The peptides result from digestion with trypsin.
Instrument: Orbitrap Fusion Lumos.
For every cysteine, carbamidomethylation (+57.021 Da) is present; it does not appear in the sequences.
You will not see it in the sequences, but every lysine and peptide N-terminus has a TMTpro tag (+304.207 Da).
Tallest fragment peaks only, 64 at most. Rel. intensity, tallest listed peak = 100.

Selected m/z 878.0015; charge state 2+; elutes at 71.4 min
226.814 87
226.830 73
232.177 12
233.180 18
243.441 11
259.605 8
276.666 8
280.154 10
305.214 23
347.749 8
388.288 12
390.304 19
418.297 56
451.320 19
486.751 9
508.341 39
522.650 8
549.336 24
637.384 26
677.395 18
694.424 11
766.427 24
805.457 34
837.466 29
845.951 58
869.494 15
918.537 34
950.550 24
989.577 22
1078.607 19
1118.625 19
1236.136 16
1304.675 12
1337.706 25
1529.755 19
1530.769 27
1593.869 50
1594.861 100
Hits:
1) IMQQLAEEGK (very high)
Modified residues: only the fixed ones; Monoisotopic mass: 1753.9894 Da; Neutral mass: 1753.988 Da; Residues the ladder does not order: none
Explained peaks: y1 at 451.320, y2 at 508.341, y3 at 637.384, y4 at 766.427, y5 at 837.466, y6 at 950.550, y7 at 1078.607, y9 at 1337.706, b1 at 418.297, b2 at 549.336, b3 at 677.395, b4 at 805.457, b5 at 918.537, b6 at 989.577, b7 at 1118.625, b9 at 1304.675, a1 at 390.304, p-NH3++ at 869.494, cleaved tag at 305.214